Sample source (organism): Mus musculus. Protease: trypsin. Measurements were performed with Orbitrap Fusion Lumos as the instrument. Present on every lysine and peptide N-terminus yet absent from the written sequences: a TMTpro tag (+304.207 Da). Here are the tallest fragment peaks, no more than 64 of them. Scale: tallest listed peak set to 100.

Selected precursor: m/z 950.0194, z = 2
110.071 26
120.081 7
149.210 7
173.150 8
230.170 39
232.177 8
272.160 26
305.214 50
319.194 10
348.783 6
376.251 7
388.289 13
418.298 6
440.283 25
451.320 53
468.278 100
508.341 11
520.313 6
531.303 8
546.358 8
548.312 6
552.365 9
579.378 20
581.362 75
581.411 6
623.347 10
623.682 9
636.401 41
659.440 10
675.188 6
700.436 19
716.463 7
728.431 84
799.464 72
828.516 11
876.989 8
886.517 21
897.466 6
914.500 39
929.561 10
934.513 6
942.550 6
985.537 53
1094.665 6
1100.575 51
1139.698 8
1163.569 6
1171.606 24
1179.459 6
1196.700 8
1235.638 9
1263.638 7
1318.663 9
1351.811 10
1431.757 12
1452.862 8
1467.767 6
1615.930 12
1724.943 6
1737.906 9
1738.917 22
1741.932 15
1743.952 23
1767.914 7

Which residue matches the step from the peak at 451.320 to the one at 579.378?
Delta = 128.058; match: glutamine (Q) (residue mass 128.059).

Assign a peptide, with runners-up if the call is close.
- YLFWADYGQK: 99%

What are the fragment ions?
120.081 imm(F)
305.214 intact tag
440.283 a1
451.320 y1
468.278 b1
579.378 y2
581.362 b2
636.401 y3
700.436 a3
728.431 b3
799.464 y4
897.466 y5-NH3
1100.575 b6
1171.606 y7
1235.638 a7
1263.638 b7
1431.757 y9